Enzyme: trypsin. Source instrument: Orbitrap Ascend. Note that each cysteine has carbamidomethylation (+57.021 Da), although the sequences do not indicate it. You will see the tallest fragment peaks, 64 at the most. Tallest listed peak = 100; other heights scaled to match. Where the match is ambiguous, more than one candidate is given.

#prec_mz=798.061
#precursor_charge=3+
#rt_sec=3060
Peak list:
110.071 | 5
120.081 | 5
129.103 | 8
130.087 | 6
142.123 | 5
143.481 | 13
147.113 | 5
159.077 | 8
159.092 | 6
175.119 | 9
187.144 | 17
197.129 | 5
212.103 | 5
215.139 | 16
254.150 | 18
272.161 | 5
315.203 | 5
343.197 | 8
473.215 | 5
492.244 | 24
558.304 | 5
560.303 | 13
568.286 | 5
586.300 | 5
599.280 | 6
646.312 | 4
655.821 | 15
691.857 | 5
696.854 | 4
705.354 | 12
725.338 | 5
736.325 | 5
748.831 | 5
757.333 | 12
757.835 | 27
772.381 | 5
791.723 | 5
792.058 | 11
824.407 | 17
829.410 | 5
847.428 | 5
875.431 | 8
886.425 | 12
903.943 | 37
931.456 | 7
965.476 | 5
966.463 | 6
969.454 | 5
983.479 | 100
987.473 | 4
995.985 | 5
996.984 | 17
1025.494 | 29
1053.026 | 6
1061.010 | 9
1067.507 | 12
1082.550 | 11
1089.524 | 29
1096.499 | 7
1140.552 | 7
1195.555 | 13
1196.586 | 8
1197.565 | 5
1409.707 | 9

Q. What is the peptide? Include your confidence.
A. LTGAGWGGCTVHLVPGGPN(+0.98)GNIEK
Confidence: 98%

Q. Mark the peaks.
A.
- 147.113: y1+
- 560.303: y5+
- 772.381: y7+
- 829.410: y8+
- 886.425: y9+
- 983.479: y10+
- 492.244: y10++
- 1082.550: y11+
- 875.431: y17++
- 903.943: y18++
- 996.984: y19++
- 1025.494: y20++
- 1061.010: y21++
- 1089.524: y22++
- 215.139: b2+
- 272.161: b3+
- 343.197: b4+
- 586.300: b6+
- 599.280: b12++
- 655.821: b13++
- 1409.707: b14+
- 705.354: b14++
- 129.103: y1-H2O+
- 130.087: y1-NH3+
- 965.476: y10-H2O+
- 966.463: y10-NH3+
- 197.129: b2-H2O+
- 254.150: b3-H2O+
- 568.286: b6-H2O+
- 187.144: a2+
- 315.203: a4+
- 558.304: a6+
- 792.058: parent-H2O+++
- 1196.586: parent++
- 159.077: int(TG)
- 212.103: int(PGG)
- 110.071: immonium H
- 159.092: immonium W

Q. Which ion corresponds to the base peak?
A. Peak m/z 983.479 -> y10+: the last 10 residues (PGGPNGNIEK), charge 1+.

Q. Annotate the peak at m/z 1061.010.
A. m/z 1061.010 is y21++: the last 21 residues (AGWGGCTVHLVPGGPNGNIEK), charge 2+.

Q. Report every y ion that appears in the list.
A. y1, y5, y7, y8, y9, y10, y11, y17, y18, y19, y20, y21 and y22.

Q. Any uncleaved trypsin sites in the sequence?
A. Count: 0.